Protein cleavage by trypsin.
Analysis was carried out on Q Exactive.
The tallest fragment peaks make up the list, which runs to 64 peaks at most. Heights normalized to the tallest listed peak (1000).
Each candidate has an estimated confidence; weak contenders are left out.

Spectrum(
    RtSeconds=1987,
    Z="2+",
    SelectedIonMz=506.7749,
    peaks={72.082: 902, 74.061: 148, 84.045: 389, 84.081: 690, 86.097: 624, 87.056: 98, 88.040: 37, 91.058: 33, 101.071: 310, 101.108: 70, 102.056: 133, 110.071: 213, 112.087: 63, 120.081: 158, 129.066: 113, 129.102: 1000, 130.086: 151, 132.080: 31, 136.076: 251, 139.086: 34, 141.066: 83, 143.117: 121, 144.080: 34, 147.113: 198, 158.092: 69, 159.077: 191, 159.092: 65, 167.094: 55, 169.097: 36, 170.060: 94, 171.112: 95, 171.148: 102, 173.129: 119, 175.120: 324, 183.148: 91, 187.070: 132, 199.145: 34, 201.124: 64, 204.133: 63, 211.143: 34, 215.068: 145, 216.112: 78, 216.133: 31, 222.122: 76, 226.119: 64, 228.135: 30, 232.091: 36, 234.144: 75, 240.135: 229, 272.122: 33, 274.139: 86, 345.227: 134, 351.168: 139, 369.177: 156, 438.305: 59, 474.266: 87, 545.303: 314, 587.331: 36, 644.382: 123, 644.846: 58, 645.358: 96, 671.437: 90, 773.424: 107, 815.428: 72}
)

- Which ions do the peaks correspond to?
  175.12: y_1 +R
345.23: y_3 +AV
474.27: y_4 +E
545.30: y_5 +A
644.38: y_6 +V
773.42: y_7 +E
240.14: b_2 +(-17.03)-QK
369.18: b_3 +E
158.09: y_1-NH3
222.12: b_2-H2O
351.17: b_3-H2O
84.05: a_1
72.08: immonium V
84.08: immonium K-NH3
101.07: immonium Q
101.11: immonium K
102.06: immonium E
112.09: immonium R-NH3

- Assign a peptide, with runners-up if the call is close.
  (-17.03)-QKEVAEAVR 99%

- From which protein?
  Heat shock protein, putative (Tb10.389.0880, Q388X2), residues 754 to 762.

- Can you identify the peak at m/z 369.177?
  Peak m/z 369.177 -> b_3: the first 3 residues (QKE), charge 1+.

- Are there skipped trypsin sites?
  Yes; the enzyme missed 1, after K2.

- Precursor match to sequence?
  Against the calculated m/z of 506.7747, the error is +0.3 ppm.